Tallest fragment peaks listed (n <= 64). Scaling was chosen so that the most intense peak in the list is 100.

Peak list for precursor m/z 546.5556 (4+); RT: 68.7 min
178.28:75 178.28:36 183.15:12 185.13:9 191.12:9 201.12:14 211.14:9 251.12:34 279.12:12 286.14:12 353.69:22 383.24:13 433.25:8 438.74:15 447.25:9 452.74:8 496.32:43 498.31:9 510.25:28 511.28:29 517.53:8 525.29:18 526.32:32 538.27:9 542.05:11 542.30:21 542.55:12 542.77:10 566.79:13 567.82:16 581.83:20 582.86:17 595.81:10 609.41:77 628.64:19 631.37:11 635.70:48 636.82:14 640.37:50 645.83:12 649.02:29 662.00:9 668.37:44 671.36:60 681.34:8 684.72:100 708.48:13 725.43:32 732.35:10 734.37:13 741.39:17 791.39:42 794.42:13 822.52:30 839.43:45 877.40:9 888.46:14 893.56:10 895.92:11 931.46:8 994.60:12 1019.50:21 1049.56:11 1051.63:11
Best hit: MFARDIGIDLGTANVLIHVK [0.99]
PTMs: none
Elemental formula: C98H163N27O27S
Calculated monoisotopic mass: 2182.1932 Da
Share of listed intensity explained: 54%
Bond coverage: 14 of 19
Protein: Cell shape-determining protein Mbl (mbl, P39751)
Organism: Bacillus subtilis
Order not shown by the fragments: A3-I6, H18-K20
What each peak is:
383.24  y3
496.32  y4
609.41  y5
708.48  y6
822.52  y7
893.56  y8
994.60  y9
1051.63  y10
526.32  y10 2+
582.86  y11 2+
640.37  y12 2+
725.43  y14 2+
635.70  y18 3+
684.72  y19 3+
279.12  b2
734.37  b6
791.39  b7
452.74  b8 2+
1019.50  b9
510.25  b9 2+
566.79  b10 2+
645.83  b12 2+
631.37  y12-H2O 2+
636.82  b12-H2O 2+
251.12  a2
542.05  prec-H2O 4+
542.30  prec-NH3 4+
286.14  internal DIG
542.55  prec-NH3 4+ isotope

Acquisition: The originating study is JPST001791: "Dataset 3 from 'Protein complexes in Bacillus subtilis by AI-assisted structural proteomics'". Sample source (organism): Bacillus subtilis subsp. subtilis str. 168. Sample details: strain: 168; material: cells, soluble proteome; treatment: in-cell crosslinking with DSSO; extract: crosslinked peptides enriched by cation exchange and size exclusion chromatography. Cleavage enzyme: trypsin. These spectra were measured on Orbitrap Fusion Lumos.